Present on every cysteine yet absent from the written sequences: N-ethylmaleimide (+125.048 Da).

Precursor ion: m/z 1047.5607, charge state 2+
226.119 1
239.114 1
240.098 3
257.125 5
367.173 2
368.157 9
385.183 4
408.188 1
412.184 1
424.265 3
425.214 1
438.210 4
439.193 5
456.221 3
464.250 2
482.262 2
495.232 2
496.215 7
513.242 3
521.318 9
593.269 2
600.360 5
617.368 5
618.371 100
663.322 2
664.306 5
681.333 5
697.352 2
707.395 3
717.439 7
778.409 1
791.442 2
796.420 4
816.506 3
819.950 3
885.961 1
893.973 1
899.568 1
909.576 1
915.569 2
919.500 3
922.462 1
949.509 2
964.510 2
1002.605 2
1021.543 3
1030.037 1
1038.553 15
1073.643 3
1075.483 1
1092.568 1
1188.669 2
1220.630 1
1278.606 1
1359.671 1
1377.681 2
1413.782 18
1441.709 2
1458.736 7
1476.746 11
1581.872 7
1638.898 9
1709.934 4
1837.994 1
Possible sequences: {"QQQAGPAPQDASVVVPPPATK[Label:13C(6)15N(2)]": 0.99}
Mods: a heavy SILAC label on K21
Precursor error: +3.4 ppm
Share of listed intensity explained: 89%
Bonds covered: 14 of 20
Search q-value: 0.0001
Protein match: Adenosylhomocysteinase-like 1 (AhcyL1, Q9VZX9)
Measured neutral mass: 2093.107 Da
Residues the ladder does not order: P6-A7, P8-Q9, P18-K21
Marked peaks: 226.12: PQ internal, 239.11: b2-H2O, 240.10: b2-NH3, 257.13: b2, 367.17: b3-H2O, 368.16: b3-NH3, 385.18: b3, 412.18: APQD internal, 424.27: y4, 438.21: b4-H2O, 439.19: b4-NH3, 456.22: b4, 464.25: PPPAT internal, 495.23: b5-H2O, 496.22: b5-NH3, 513.24: b5, 521.32: y5, 593.27: b6-NH3, 600.36: y6-H2O, 618.37: y6, 663.32: b7-H2O, 664.31: b7-NH3, 681.33: b7, 707.40: y14++, 717.44: y7, 791.44: y16++, 816.51: y8, 819.95: y17++, 915.57: y9, 919.50: y19++, 1002.61: y10, 1038.55: parent-H2O++, 1073.64: y11, 1075.48: b11-NH3, 1188.67: y12, 1278.61: b13, 1359.67: b14-H2O, 1377.68: b14, 1413.78: y14, 1458.74: b15-H2O, 1476.75: b15, 1581.87: y16, 1638.90: y17, 1709.93: y18, 1837.99: y19

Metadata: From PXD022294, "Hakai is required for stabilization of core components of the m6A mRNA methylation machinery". This one is from Drosophila melanogaster. Sample conditions: strain: S2R+; material: cells; silac mix: Hakai knockdown (heavy) vs lacZ control knockdown (light), forward. Digested with trypsin. Note that the data were acquired on Q Exactive Plus with HCD fragmentation.